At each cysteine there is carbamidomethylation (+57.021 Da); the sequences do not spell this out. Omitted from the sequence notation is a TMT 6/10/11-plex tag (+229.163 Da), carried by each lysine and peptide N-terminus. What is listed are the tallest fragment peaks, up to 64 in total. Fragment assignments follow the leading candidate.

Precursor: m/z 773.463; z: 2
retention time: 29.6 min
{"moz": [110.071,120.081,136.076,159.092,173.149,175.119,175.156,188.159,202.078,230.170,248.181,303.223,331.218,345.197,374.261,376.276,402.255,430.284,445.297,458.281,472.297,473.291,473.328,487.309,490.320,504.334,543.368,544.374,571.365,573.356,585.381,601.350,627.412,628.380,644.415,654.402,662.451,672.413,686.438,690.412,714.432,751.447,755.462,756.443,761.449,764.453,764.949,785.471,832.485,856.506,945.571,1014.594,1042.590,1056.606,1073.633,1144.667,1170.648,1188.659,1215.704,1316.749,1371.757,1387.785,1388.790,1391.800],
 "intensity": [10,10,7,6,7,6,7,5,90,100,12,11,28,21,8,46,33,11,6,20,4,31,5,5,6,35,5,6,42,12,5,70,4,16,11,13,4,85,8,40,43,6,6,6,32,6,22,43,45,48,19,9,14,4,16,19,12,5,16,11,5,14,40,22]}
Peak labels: 376.276 [y1], 504.334 [y2], 690.412 [y3], 761.449 [y4], 832.485 [y5], 945.571 [y6], 1073.633 [y7], 1144.667 [y8], 1215.704 [y9], 331.218 [b1], 402.255 [b2], 473.291 [b3], 601.350 [b4], 714.432 [b5], 785.471 [b6], 856.506 [b7], 1042.590 [b8], 1170.648 [b9], 487.309 [y2-NH3], 1056.606 [y7-NH3], 303.223 [a1], 374.261 [a2], 445.297 [a3], 573.356 [a4], 686.438 [a5], 1014.594 [a8], 764.453 [parent-H2O^2], 764.949 [parent-NH3^2], 159.092 [imm W], 230.170 [whole tag]
Proposed sequence: TAAQIAAWQK 99%
Elemental formula: C65[13C]8H118N16[15N]2O18; Theoretical neutral mass: 1544.9081 Da; Share of listed intensity explained: 60%; From protein: Alpha-amlyase (EU348_09385, A0A411DLZ1); Neutral mass: 1544.911 Da

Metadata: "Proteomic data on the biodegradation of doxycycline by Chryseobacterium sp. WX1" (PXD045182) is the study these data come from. Material from Chryseobacterium sp. P567 was analysed. The sample: strain: WX1; material: cells; time: 24 h; medium: doxycycline degradation medium. Digestion enzyme: trypsin. The peptide ions were fragmented by HCD; the mass spectrometer was Orbitrap Exploris 480.